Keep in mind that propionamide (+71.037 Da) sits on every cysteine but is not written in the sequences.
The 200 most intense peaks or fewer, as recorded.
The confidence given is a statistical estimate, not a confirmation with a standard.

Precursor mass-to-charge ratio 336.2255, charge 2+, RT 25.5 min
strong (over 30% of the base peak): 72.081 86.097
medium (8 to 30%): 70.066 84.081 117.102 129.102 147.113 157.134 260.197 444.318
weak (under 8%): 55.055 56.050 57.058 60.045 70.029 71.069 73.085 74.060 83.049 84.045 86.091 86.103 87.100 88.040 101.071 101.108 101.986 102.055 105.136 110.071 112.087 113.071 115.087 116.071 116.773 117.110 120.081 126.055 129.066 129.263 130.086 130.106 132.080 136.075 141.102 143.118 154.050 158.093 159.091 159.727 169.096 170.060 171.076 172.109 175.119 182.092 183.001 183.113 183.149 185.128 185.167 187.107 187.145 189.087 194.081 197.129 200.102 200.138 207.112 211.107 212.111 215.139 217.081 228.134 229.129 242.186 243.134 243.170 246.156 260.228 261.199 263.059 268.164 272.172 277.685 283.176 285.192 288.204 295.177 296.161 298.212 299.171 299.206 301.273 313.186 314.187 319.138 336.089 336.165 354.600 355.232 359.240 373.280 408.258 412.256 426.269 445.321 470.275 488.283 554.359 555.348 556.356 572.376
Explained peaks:
m/z 147.113: y1
m/z 260.197: y2
m/z 373.280: y3
m/z 444.318: y4
m/z 129.066: b2
m/z 228.134: b3
m/z 299.171: b4
m/z 412.256: b5
m/z 129.102: y1-H2O
m/z 130.086: y1-NH3
m/z 242.186: y2-H2O
m/z 243.170: y2-NH3
m/z 101.071: a2
m/z 200.138: a3
m/z 157.134: internal-AI-CO
m/z 185.128: internal-AI
m/z 298.212: internal-AIL
m/z 72.081: Imm-V
m/z 84.081: Imm-K-NH3
m/z 86.097: Imm-L/I
m/z 101.108: Imm-K
m/z 73.085: Imm-V isotope
m/z 87.100: Imm-L/I isotope
m/z 130.106: y1-H2O isotope
m/z 261.199: y2 isotope
m/z 445.321: y4 isotope
Top candidate: AGVAILK
Match confidence: strong
Elemental formula: C31H58N8O8
Cleavages seen: 5 of 6
Observed mass: 670.436 Da

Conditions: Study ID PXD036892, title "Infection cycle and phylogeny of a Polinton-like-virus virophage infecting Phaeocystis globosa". Experimental condition: method: Q Exactive HF. Enzyme used for proteolysis: trypsin. The technique used to fragment the peptides was HCD.